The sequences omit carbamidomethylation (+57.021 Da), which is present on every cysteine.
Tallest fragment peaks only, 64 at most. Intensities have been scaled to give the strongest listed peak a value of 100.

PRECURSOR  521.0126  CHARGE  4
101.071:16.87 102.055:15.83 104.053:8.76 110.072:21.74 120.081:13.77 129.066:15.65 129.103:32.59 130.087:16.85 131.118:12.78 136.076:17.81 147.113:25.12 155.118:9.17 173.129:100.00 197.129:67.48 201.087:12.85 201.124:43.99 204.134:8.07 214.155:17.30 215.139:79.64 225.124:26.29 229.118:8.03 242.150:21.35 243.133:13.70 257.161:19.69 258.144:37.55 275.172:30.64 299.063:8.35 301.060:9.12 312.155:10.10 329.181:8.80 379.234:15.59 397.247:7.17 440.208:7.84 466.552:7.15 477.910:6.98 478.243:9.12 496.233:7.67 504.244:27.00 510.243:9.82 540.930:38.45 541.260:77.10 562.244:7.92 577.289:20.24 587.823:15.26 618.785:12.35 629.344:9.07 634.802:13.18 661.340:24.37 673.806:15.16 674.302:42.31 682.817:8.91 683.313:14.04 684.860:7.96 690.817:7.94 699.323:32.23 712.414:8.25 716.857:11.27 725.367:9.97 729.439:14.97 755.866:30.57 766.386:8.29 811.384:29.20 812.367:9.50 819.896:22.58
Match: ELSIQIEDERQHVNDQK 99%
Modified residues: none | Molecular formula: C86H141N27O33 | Theoretical neutral mass: 2080.0185 Da | Precursor mass error: +1.3 ppm | Explained intensity: 41% | Backbone bonds with an ion: 9 of 16 | Organism: Homo sapiens | Residues the ladder does not order: E1-L2, S3-I4, E9-V13, N14-D15
Fragment annotation:
imm Q 101.071
a1 102.055
imm H 110.072
y1-H2O 129.103
y1-NH3 130.087
y1 147.113
a2 215.139
b2-H2O 225.124
b2 243.133
y2-H2O 257.161
y2-NH3 258.144
y2 275.172
b3-H2O 312.155
int. SIQ 329.181
y11³⁺ 466.552
y4 504.244
y9²⁺ 577.289
y10²⁺ 634.802
y11-NH3²⁺ 690.817
y11²⁺ 699.323
y12²⁺ 755.866
y13-NH3²⁺ 811.384
y13²⁺ 819.896

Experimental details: Biological source: Homo sapiens. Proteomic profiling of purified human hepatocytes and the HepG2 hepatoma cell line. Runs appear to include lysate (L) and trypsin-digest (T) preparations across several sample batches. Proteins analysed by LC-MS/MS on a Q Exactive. Conditions of this sample: method: Q Exactive, LC-MS/MS. Proteins were proteolysed with trypsin. The method of fragmentation was HCD.